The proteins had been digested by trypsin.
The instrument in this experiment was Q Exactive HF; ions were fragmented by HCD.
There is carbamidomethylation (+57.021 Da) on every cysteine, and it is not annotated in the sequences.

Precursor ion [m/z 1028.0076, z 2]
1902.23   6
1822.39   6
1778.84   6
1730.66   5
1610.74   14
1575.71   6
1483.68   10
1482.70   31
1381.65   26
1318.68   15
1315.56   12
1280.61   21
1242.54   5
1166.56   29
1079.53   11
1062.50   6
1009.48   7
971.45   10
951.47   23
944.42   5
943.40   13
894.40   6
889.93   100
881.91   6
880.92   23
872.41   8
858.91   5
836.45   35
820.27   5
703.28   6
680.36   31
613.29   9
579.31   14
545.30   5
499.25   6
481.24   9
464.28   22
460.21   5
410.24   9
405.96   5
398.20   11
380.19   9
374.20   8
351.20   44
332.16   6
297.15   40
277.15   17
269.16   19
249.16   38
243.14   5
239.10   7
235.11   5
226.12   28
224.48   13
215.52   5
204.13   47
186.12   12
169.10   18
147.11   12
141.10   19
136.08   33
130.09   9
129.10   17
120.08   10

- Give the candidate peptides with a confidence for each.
  1. LYPAGATTNSQDGVTDLFGK	99%

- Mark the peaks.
  imm F at 120.08 | y_1-H2O at 129.10 | y_1-NH3 at 130.09 | imm Y at 136.08 | int(PA-CO) at 141.10 | y_1 at 147.11 | int(PA) at 169.10 | y_2-H2O at 186.12 | y_2 at 204.13 | int(PAG) at 226.12 | a_2 at 249.16 | b_2 at 277.15 | int(PAGA) at 297.15 | int(YPA) at 332.16 | y_3 at 351.20 | b_3 at 374.20 | int(PAGAT) at 398.20 | y_4 at 464.28 | int(PAGATT) at 499.25 | y_5 at 579.31 | y_6 at 680.36 | y_8 at 836.45 | b_9-NH3 at 872.41 | y_18-H2O++ at 880.92 | y_18++ at 889.93 | y_9 at 951.47 | y_19++ at 971.45 | y_10-NH3 at 1062.50 | y_10 at 1079.53 | y_11 at 1166.56 | y_12 at 1280.61 | y_13 at 1381.65 | y_14 at 1482.70 | y_16 at 1610.74 | y_18 at 1778.84

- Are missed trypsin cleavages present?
  Missed cleavages: none.

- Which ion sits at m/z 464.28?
  The signal at m/z 464.28 is annotated y_4: the last 4 residues (LFGK), charge 1+.